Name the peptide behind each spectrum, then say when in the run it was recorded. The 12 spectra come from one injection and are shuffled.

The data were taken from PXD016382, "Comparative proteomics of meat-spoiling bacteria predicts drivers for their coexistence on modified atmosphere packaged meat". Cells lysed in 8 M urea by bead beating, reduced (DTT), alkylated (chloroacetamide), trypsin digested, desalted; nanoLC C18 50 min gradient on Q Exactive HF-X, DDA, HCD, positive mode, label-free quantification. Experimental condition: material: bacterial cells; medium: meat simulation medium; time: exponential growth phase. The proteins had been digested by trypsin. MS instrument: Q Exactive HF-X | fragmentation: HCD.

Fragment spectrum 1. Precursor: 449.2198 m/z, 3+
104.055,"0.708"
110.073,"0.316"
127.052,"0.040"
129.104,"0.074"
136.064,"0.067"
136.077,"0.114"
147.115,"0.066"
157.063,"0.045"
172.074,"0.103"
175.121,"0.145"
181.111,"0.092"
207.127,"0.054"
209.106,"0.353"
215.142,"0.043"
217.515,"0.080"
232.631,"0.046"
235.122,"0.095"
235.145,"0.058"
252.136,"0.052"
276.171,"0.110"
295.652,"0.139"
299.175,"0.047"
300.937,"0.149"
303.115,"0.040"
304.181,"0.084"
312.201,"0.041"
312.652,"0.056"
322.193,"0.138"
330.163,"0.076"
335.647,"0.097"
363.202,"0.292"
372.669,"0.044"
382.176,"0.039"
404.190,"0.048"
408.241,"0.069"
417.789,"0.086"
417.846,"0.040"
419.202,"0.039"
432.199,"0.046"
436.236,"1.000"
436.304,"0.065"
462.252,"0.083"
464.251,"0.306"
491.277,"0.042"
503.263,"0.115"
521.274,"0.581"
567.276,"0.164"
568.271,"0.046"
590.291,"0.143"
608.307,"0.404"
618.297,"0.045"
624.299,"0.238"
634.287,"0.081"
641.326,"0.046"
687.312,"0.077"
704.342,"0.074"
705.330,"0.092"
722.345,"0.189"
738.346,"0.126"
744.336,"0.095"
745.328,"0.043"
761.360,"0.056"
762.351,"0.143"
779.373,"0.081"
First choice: HALNMGNSGTSTR (confident, 99%)
Marked peaks:
M immonium 104.06
H immonium 110.07
int(GN) 172.07
y1 175.12
a2 181.11
b2 209.11
y4 2+ 232.63
y5-H2O 2+ 252.14
y2 276.17
y6-H2O 2+ 295.65
int(ALN) 299.18
int(NMG) 303.12
b3-H2O 304.18
b6 2+ 312.65
b3 322.19
y3 363.20
b8-H2O 2+ 404.19
a4 408.24
b4-NH3 419.20
b4 436.24
y4 464.25
y5-H2O 503.26
y5 521.27
b5 567.28
y6-H2O 590.29
y6 608.31
b6 624.30
y7-H2O 704.34
y7-NH3 705.33
y7 722.35
b7 738.35
y8-H2O 761.36
y8-NH3 762.35
y8 779.37
Recorded at 24.9 min

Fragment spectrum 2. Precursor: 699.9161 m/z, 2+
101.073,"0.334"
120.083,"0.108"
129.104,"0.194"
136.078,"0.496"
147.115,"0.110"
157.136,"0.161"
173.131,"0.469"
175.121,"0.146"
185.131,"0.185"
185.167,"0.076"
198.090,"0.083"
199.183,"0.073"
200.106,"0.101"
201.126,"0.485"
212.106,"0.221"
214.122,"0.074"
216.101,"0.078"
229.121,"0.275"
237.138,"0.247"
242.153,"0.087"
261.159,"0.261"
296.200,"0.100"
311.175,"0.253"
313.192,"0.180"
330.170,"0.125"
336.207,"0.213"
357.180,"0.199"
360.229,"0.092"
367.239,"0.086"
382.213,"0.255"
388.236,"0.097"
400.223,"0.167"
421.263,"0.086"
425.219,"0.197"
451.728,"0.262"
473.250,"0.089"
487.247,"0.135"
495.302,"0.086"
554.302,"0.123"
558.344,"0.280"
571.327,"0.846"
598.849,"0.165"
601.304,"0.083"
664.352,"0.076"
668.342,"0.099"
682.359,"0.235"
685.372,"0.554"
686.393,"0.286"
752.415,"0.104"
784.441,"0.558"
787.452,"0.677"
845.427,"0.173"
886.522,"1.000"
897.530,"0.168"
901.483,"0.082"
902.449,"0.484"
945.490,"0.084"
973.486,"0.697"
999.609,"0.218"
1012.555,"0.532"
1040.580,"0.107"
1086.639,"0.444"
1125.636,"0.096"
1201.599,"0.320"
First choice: IAQSIVTQGLNVR (confident, 99%)
Marked peaks:
Q immonium 101.07
a2 157.14
y1 175.12
b2 185.13
b3 313.19
b4-H2O 382.21
y3 388.24
b4 400.22
b5-H2O 495.30
y5 558.34
y11-H2O 2+ 598.85
y7 787.45
y8 886.52
y9 999.61
y10 1086.64
b11 1125.64
Recorded at 46.3 min

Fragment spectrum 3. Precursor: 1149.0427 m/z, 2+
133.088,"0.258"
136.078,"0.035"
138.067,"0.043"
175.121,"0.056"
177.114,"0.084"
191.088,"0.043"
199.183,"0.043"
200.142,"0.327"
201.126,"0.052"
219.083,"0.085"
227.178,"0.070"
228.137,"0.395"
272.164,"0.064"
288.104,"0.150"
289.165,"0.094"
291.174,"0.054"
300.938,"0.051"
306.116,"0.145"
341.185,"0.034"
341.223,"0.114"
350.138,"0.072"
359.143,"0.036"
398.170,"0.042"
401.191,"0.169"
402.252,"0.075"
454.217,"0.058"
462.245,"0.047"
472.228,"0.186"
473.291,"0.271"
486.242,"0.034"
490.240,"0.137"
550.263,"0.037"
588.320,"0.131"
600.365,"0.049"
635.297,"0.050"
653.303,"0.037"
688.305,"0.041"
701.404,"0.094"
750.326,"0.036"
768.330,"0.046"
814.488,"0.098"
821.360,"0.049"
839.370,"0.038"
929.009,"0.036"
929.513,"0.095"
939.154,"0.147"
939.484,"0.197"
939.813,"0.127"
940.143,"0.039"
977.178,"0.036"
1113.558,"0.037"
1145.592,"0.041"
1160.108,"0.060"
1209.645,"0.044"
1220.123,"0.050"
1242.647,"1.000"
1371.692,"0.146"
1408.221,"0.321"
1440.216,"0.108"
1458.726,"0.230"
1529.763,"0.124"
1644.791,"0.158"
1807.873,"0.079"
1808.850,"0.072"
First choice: SMSLAYDASEPSEDILDALNR (fairly confident, 90%)
Marked peaks:
Y immonium 136.08
y1 175.12
a2 191.09
int(IL-CO) 199.18
int(LN-CO) 200.14
int(SL) 201.13
b2 219.08
int(IL) 227.18
int(LN) 228.14
int(SLA) 272.16
b3-H2O 288.10
y2 289.17
b3 306.12
int(AYD) 350.14
b4-H2O 401.19
y3 402.25
a5 462.25
b5-H2O 472.23
y4 473.29
b5 490.24
y5 588.32
b6-H2O 635.30
b6 653.30
y6 701.40
b7-H2O 750.33
b7 768.33
y7 814.49
b8-H2O 821.36
b8 839.37
y8 929.51
y10 1145.59
y11 1242.65
y12 1371.69
y13 1458.73
y14 1529.76
y15 1644.79
Recorded at 59.9 min

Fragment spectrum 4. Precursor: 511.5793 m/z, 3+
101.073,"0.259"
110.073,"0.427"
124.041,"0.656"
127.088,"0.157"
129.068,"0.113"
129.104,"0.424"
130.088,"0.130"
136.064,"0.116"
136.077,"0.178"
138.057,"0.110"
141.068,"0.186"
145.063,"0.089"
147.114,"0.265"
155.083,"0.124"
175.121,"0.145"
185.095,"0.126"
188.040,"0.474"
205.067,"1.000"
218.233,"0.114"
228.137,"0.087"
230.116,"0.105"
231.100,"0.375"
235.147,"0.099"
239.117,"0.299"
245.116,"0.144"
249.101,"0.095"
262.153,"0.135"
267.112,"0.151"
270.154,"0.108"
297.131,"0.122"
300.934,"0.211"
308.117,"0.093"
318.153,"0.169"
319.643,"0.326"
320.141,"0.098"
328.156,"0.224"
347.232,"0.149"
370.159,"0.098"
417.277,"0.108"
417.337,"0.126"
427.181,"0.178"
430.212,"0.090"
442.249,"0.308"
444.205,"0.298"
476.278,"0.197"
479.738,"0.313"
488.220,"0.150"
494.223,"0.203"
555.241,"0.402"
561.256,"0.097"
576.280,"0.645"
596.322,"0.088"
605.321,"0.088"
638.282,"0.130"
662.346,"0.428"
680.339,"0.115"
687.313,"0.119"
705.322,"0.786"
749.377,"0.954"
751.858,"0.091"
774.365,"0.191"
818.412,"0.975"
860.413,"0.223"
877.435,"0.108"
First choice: HTMGQTQSGEESLK (confident, 99%)
Marked peaks:
Q immonium 101.07
H immonium 110.07
y1-H2O 129.10
y1-NH3 130.09
y1 147.11
b2 239.12
b6-H2O 2+ 319.64
y3 347.23
b3 370.16
b4 427.18
y8-H2O 2+ 430.21
y4 476.28
b5 555.24
y5 605.32
b6-H2O 638.28
y6 662.35
y7 749.38
y8-NH3 860.41
y8 877.44
Recorded at 25.3 min

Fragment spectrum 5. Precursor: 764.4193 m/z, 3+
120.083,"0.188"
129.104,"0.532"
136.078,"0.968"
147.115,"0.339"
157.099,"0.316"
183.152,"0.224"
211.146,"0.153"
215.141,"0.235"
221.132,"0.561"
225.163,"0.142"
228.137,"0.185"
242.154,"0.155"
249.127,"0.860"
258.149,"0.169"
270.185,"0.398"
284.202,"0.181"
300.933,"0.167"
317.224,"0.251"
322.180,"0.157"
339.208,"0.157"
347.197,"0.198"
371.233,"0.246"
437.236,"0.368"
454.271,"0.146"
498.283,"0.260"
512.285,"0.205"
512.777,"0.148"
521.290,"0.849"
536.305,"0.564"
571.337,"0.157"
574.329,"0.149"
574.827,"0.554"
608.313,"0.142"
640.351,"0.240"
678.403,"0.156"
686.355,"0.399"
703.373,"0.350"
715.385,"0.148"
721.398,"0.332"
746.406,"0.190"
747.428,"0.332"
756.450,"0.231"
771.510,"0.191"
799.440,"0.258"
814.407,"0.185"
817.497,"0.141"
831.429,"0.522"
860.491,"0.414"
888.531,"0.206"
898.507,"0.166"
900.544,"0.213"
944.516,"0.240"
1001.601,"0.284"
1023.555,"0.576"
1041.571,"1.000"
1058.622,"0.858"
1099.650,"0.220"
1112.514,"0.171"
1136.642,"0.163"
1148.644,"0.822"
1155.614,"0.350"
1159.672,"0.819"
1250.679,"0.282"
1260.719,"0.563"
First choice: IWHVPNLYLNPLQEQVAEK (confident, 99%)
Marked peaks:
y1-H2O 129.10
Y immonium 136.08
y1 147.12
y2-H2O 258.15
int(PLQ) 339.21
y3 347.20
b3 437.24
y9-H2O 2+ 512.29
y9-NH3 2+ 512.78
y9 2+ 521.29
b4 536.31
y5 574.33
y6 703.37
int(PNLYLN) 715.39
y7-NH3 814.41
y7 831.43
b7 860.49
y8 944.52
b8 1023.56
y9 1041.57
b9 1136.64
y10 1155.61
b10 1250.68
Recorded at 57.6 min

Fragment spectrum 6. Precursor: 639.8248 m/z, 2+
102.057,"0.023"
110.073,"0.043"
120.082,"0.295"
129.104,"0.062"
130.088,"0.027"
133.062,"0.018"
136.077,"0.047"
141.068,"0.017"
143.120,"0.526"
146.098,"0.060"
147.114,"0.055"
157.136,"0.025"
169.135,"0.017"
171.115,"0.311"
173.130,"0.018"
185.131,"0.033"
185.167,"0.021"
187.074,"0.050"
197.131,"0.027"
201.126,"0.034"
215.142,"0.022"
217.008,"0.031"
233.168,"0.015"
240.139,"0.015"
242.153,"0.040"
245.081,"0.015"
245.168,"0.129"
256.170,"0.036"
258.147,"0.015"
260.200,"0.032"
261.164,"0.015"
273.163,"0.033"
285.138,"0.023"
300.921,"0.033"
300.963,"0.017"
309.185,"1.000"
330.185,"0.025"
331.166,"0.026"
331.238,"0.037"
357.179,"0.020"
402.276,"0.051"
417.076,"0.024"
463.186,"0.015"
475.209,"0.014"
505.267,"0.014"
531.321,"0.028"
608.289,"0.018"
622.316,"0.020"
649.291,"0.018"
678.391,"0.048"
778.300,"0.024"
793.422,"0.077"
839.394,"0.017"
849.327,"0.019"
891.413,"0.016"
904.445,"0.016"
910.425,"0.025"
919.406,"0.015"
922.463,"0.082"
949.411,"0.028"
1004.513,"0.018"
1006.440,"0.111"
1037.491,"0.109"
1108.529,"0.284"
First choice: AVADEDFEAALK (confident, 99%)
Marked peaks:
E immonium 102.06
F immonium 120.08
y1-H2O 129.10
y1-NH3 130.09
a2 143.12
y1 147.11
int(AL-CO) 157.14
b2 171.12
int(AL) 185.13
int(AD) 187.07
b3 242.15
int(DE) 245.08
int(AAL) 256.17
y2 260.20
y3 331.24
b4 357.18
y4 402.28
int(DFEA) 463.19
y5 531.32
y6 678.39
y7 793.42
y8-H2O 904.45
y8 922.46
y9 1037.49
y10 1108.53
Recorded at 47.6 min

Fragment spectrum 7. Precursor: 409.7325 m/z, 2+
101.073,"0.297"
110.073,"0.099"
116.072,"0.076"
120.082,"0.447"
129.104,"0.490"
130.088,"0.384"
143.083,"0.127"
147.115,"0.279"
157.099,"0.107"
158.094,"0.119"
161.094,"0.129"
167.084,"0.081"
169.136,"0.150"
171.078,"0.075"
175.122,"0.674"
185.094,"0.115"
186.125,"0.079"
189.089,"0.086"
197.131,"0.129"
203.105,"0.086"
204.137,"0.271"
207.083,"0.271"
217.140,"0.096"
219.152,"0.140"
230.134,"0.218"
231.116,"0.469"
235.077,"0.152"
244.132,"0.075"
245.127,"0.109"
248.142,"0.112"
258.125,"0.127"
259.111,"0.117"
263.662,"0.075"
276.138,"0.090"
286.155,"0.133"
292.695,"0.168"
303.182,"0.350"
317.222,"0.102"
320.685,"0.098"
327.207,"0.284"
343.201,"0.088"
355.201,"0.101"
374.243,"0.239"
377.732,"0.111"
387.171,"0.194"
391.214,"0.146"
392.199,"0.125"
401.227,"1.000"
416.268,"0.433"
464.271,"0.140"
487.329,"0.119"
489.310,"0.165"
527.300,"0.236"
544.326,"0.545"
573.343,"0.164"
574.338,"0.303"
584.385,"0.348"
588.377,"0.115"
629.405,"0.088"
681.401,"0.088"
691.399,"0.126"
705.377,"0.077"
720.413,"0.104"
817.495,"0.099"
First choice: M(+15.99)SPIGIGK (confident, 99%)
Marked peaks:
y1-H2O 129.10
y1-NH3 130.09
y1 147.12
b2-CH4SO 171.08
y2-H2O 186.13
y2 204.14
a2 207.08
b2 235.08
y6 2+ 292.70
y3 317.22
y7-H2O 2+ 327.21
int(SPIG) 355.20
y4 374.24
precursor-CH4SO 2+ 377.73
y5 487.33
y6 584.39
Recorded at 33.4 min

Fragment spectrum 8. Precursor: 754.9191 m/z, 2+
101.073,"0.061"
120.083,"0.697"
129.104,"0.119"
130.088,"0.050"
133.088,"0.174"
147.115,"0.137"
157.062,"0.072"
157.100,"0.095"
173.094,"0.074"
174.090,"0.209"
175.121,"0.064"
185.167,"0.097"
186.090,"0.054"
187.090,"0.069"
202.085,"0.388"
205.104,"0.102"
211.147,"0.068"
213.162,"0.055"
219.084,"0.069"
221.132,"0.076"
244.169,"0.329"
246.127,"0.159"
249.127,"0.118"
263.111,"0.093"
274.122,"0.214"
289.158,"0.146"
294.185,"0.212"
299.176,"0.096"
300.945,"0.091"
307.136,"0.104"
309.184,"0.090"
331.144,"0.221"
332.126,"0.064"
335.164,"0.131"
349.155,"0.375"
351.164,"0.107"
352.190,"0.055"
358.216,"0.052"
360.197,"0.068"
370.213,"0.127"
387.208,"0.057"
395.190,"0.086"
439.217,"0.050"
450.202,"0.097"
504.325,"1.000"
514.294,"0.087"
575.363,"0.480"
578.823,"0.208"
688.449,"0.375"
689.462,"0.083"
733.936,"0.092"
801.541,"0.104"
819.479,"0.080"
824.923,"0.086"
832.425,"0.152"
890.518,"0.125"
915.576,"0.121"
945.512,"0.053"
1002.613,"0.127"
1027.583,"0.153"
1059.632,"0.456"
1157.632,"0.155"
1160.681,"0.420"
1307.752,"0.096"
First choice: NSFTGSNIIAPLFK (confident, 99%)
Marked peaks:
F immonium 120.08
y1-H2O 129.10
y1-NH3 130.09
y1 147.12
a2 174.09
b2 202.09
int(PL) 211.15
int(FT-CO) 221.13
int(FT) 249.13
y2 294.19
b3-H2O 331.14
b3-NH3 332.13
b3 349.16
int(PLF) 358.22
b4 450.20
y4 504.33
y5 575.36
y6 688.45
y8 915.58
y9 1002.61
y10 1059.63
y11 1160.68
y12 1307.75
Recorded at 59.1 min

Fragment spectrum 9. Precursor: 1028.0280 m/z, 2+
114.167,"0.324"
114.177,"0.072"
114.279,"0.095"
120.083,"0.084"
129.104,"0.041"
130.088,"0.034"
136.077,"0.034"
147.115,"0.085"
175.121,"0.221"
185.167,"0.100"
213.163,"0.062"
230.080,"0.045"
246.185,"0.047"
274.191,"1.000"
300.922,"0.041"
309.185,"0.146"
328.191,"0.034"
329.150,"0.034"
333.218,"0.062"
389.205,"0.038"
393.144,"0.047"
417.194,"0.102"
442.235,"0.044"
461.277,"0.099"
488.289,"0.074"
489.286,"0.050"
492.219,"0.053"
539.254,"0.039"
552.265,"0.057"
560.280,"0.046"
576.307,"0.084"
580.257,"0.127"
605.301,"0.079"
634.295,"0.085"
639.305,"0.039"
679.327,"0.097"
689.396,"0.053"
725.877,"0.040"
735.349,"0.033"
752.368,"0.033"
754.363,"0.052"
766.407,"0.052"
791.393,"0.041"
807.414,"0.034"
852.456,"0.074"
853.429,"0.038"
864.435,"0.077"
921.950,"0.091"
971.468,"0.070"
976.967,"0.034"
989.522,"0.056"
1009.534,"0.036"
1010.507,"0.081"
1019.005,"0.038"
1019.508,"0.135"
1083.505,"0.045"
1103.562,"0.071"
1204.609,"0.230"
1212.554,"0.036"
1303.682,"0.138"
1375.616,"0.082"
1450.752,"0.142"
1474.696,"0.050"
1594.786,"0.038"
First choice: IVDNYFVTNHYLDQSVK (confident, 99%)
Marked peaks:
F immonium 120.08
y1-H2O 129.10
y1-NH3 130.09
Y immonium 136.08
y1 147.12
a2 185.17
b2 213.16
y2 246.19
b3 328.19
int(VDN) 329.15
y3 333.22
int(DNY) 393.14
b4 442.24
y4 461.28
int(VDNY) 492.22
y5 576.31
b5 605.30
y6 689.40
y12 2+ 725.88
b6-NH3 735.35
b6 752.37
y13 2+ 807.41
y7 852.46
y14 2+ 864.44
y15 2+ 921.95
y8 989.52
precursor-NH3 2+ 1019.51
y9 1103.56
y10 1204.61
y11 1303.68
y12 1450.75
b13 1594.79
Recorded at 49.0 min

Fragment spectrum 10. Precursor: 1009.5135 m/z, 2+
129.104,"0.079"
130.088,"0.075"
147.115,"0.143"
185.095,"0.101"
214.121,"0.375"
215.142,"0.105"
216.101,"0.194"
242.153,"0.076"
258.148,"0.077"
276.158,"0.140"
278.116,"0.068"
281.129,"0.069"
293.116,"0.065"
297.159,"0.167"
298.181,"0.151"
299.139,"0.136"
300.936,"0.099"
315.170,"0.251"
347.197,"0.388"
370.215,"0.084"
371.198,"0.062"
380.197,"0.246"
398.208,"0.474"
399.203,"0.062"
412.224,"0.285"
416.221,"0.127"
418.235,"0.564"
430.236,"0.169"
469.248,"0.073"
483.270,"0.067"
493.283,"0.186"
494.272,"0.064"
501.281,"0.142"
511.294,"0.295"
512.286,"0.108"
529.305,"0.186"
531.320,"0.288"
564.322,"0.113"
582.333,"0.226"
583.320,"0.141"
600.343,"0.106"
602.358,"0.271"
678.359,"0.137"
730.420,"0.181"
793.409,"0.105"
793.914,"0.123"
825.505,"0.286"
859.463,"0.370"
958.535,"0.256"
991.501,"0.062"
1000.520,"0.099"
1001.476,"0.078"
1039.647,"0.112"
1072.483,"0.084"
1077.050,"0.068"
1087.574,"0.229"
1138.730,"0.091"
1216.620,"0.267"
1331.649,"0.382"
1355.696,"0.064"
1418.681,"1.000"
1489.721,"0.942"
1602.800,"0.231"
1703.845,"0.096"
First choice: VNTTLASDEEVEQALAAEK (confident, 99%)
Marked peaks:
y1-H2O 129.10
y1-NH3 130.09
y1 147.12
b2 214.12
int(TL) 215.14
int(NT) 216.10
y2-H2O 258.15
y2 276.16
b3-H2O 297.16
b3 315.17
y3 347.20
b4-H2O 398.21
b4 416.22
y4 418.24
int(NTTL) 430.24
b5-H2O 511.29
b5 529.31
y5 531.32
b6-H2O 582.33
b6-NH3 583.32
b6 600.34
y6 602.36
y7 730.42
y8 859.46
y9 958.54
y10 1087.57
y11 1216.62
y12 1331.65
y13 1418.68
y14 1489.72
y15 1602.80
y16 1703.85
Recorded at 50.4 min

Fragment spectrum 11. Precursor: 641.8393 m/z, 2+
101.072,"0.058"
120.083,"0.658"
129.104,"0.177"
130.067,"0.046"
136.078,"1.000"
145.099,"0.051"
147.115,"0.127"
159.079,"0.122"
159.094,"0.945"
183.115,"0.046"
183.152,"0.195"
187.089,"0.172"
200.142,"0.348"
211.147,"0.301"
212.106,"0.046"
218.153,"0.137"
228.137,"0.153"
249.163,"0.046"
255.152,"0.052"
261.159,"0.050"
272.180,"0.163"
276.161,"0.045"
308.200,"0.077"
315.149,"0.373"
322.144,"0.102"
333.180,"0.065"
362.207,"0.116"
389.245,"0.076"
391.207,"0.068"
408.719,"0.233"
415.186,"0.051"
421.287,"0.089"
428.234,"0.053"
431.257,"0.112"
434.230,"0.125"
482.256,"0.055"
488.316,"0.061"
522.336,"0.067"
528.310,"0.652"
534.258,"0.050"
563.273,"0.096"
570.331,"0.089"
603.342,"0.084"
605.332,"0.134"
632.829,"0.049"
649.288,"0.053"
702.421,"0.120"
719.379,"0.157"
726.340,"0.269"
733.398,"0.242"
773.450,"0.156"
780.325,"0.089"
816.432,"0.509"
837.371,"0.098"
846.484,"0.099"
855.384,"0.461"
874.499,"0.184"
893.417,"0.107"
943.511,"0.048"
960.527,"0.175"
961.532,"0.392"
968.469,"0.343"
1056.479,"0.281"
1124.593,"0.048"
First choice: TGYSTAVDVLEK (confident, 99%)
Marked peaks:
y1-H2O 129.10
Y immonium 136.08
y1 147.12
b2 159.08
y2 276.16
b3 322.14
y3 389.25
y4 488.32
y5 603.34
precursor-H2O 2+ 632.83
y7 773.45
y8 874.50
y9 961.53
y10 1124.59
Likely also present: KLAEGAYINFPNGSVTGGK, charge 3, m/z 641.68; its peaks: y3 261.16, y4 362.21, b6 570.33, y7 605.33, y8 719.38, b7 733.40, y9 816.43, b8 846.48, b9 960.53
Recorded at 45.5 min

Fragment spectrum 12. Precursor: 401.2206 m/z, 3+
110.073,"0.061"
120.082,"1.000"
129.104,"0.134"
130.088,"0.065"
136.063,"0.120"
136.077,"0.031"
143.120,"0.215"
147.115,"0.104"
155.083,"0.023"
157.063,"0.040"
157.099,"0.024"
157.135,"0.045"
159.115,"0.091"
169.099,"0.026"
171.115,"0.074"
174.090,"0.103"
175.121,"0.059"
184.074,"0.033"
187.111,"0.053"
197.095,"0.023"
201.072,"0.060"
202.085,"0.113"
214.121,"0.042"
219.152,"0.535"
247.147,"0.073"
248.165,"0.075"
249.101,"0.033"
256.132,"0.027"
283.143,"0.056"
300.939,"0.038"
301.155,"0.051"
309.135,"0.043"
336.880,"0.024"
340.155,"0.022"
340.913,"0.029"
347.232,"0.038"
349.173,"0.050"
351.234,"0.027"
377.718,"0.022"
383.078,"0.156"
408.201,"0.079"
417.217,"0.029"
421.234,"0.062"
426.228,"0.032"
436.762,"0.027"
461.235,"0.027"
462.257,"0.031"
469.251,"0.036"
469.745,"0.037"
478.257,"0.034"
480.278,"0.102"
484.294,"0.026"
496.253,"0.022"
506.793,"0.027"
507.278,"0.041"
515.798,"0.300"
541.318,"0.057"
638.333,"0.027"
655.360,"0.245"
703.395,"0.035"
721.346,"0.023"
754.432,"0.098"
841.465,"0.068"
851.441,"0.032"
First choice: FVNSVNGHVTK (confident, 99%)
Marked peaks:
H immonium 110.07
F immonium 120.08
y1-H2O 129.10
y1-NH3 130.09
y1 147.12
int(SV-CO) 159.12
int(SV-H2O) 169.10
int(NS-CO) 174.09
int(NS-H2O) 184.07
int(SV) 187.11
int(NS) 202.09
int(VN) 214.12
a2 219.15
b2 247.15
y2 248.17
int(VNS-H2O) 283.14
int(VNS) 301.16
int(NGH) 309.14
y3 347.23
y7 2+ 377.72
int(VNGH) 408.20
y8 2+ 421.23
y9-H2O 2+ 469.25
y9-NH3 2+ 469.75
y9 2+ 478.26
y4 484.29
y5 541.32
y6-NH3 638.33
y6 655.36
y7 754.43
y8 841.47
Recorded at 27.6 min